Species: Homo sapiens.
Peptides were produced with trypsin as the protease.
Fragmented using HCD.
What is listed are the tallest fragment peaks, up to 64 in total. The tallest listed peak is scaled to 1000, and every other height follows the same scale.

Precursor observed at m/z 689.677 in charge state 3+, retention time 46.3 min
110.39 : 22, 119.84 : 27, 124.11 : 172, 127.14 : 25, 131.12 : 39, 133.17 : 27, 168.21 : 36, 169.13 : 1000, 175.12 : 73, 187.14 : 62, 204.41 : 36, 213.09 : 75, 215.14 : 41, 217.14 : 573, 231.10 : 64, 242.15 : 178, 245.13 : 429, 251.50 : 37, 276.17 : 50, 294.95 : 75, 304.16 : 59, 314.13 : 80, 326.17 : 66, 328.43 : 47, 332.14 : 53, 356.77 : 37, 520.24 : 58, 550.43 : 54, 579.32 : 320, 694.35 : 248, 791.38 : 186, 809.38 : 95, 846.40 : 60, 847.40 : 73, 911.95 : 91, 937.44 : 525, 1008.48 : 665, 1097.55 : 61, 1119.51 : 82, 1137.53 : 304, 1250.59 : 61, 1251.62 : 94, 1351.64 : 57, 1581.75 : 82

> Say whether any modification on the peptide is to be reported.
Yes (deamidation on Q9).

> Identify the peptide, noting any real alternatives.
LMLQTETIQ(+0.98)AGADDFKER (almost certain)

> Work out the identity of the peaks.
y1	175.12
int(TI-CO)	187.14
int(TE-H2O)	213.09
int(TI)	215.14
a2	217.14
int(TE)	231.10
int(LQ)	242.15
b2	245.13
y2	304.16
int(TET-H2O)	314.13
int(TET)	332.14
int(DFKE)	520.24
y4	579.32
y5	694.35
y14²⁺	791.38
y6	809.38
y15-H2O²⁺	846.40
y16²⁺	911.95
y8	937.44
y9	1008.48
y10-H2O	1119.51
y10	1137.53
y11	1250.59
y12	1351.64
y14	1581.75